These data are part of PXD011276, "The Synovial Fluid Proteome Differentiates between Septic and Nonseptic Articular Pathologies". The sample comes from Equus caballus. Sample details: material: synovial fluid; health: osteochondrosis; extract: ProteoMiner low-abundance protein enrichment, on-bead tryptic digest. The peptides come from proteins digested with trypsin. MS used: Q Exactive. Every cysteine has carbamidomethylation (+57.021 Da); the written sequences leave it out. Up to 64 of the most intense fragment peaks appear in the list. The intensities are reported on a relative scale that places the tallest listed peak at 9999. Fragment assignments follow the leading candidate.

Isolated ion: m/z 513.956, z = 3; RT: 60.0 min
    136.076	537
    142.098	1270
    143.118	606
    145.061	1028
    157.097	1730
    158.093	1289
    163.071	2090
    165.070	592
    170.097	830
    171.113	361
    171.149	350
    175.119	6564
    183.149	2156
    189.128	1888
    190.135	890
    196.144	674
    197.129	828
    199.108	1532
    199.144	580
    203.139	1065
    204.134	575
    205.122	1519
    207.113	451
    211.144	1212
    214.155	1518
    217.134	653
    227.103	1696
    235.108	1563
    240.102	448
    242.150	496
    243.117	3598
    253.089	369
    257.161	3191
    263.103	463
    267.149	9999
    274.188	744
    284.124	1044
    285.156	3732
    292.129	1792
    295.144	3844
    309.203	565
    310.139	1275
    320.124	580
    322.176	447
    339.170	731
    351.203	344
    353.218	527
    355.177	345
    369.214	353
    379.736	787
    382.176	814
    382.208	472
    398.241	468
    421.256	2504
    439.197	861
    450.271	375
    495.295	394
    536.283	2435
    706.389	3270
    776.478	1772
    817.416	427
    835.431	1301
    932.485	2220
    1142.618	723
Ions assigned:
175.12	y1
285.16	b3
706.39	y6
257.16	a3
421.26	y3
536.28	y4
932.49	y8
183.15	internal-IP-CO
157.10	b2
227.10	internal-PE
235.11	internal-DF-CO
199.11	internal-PE-CO
214.16	internal-QI-CO
835.43	y7
158.09	y1-NH3
211.14	internal-IP
284.12	internal-PEG
274.19	y2
1142.62	y10
143.12	internal-GI-CO
242.15	internal-QI
398.24	b4
263.10	internal-DF
817.42	y7-H2O
495.30	b5
171.11	internal-GI
Peptide candidates:
- GVQIPLPEGIDFVR, probability 99%
Mods: none
Chemical formula: C71H114N18O20
Calculated monoisotopic mass: 1538.8457 Da
Neutral mass: 1538.846 Da